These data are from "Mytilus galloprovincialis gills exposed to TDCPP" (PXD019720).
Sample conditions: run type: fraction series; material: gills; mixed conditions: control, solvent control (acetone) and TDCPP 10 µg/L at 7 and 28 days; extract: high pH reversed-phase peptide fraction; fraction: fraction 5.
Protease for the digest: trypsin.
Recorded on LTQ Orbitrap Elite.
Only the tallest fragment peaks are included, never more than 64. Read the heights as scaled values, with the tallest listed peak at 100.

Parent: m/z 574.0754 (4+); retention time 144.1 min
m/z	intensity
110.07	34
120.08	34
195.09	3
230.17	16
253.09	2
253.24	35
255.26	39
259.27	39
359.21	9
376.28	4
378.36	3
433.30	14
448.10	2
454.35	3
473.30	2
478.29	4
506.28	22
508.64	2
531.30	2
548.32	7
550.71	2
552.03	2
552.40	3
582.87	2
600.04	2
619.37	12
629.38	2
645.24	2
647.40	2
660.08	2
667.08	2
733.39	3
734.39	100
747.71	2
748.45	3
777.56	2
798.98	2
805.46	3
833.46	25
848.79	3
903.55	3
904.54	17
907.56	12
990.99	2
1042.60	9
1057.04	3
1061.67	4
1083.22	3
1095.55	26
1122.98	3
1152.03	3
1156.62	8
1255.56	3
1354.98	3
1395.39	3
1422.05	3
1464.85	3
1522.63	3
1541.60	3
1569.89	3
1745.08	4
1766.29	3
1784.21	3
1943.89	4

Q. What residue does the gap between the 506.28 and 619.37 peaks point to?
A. A gap of 113.09 fits leucine or isoleucine (L/I), residue mass 113.08.

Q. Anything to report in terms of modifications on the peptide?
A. Yes. Modification list: a TMT 6/10/11-plex tag on the N-terminus, a TMT 6/10/11-plex tag on K11 and a TMT 6/10/11-plex tag on K14.

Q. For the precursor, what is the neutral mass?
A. A neutral mass of 2292.272 Da follows from (m/z − 1.00728) × 4.

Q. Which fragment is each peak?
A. 376.28 -> y1 +K[+229.1629] | 433.30 -> y2 +G | 548.32 -> y3 +D | 1061.67 -> y6 +GVK[+229.1629] | 359.21 -> b1 +[+229.1629]-E | 506.28 -> b2 +F | 619.37 -> b3 +L | 734.39 -> b4 +D | 833.46 -> b5 +V | 1095.55 -> b7 +FD | 478.29 -> a2 | 805.46 -> a5 | 195.09 -> internal HG | 253.09 -> internal DH | 629.38 -> internal GVK[+229.1629]D | 110.07 -> H immonium | 120.08 -> F immonium | 230.17 -> tag ion

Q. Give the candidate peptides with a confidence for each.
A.
1) [+229.1629]-EFLDVFDHGVK[+229.1629]DGK[+229.1629], probability 0.99

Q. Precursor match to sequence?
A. The m/z calculates to 574.0753, so the error is +0.1 ppm.

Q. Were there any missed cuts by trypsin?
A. Count: 1. Location: after K11.

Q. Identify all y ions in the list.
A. y1, y2, y3 and y6.

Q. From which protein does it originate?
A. EF-hand domain-containing protein (MGAL_10B017415, A0A8B6ELY9), residues 115 to 128.